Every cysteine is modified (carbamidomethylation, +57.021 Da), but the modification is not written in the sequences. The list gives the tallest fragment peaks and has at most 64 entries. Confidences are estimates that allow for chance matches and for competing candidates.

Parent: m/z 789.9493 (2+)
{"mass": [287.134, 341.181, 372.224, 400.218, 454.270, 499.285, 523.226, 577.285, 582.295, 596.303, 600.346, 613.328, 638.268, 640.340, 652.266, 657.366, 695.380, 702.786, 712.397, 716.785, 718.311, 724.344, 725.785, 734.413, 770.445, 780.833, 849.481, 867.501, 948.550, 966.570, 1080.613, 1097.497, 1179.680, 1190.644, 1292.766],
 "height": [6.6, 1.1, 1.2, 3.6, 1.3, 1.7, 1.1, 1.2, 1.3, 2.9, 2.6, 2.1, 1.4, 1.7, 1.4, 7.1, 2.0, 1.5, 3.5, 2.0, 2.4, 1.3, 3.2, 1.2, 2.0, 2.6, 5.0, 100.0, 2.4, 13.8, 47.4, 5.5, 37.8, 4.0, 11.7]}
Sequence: TGQIVNVPIGPGTLGR - 99%
Modified residues: none
Formula: C69H119N21O21
Calculated monoisotopic mass: 1577.8889 Da
Intensity explained: 85%
Backbone bonds with an ion: 8 of 15
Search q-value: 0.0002
From protein: ATP synthase subunit alpha (PPAR00522_LOCUS16928, A0A7S0V9Y1)
Observed mass: 1577.884 Da
Order taken from the database: T1-Q3, P11-R16
Fragment annotation:
m/z 287.134: b3
m/z 372.224: a4
m/z 400.218: b4
m/z 499.285: b5
m/z 596.303: b6-NH3
m/z 600.346: y6
m/z 613.328: b6
m/z 640.340: y7-NH3
m/z 657.366: y7
m/z 712.397: b7
m/z 770.445: y8
m/z 867.501: y9
m/z 966.570: y10
m/z 1080.613: y11
m/z 1179.680: y12
m/z 1292.766: y13

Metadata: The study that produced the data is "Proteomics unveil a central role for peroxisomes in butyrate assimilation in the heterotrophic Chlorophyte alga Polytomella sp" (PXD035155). Taxon: Polytomella sp. SAG 198.80. The study asks which metabolic pathways let the non-photosynthetic green alga Polytomella sp. assimilate butyrate, a volatile fatty acid found in dark fermentation effluents. Cells were grown on acetate or butyrate at 1 gC/L, sampled in exponential phase and compared by label-free quantitative proteomics, with three biological replicates per carbon source. Sample conditions: strain: SAG 198.80; material: cells; medium: HBP medium with butyrate (1 gC/L); time: exponential growth phase. Enzymatic digestion was performed using trypsin. Measured on Q Exactive HF.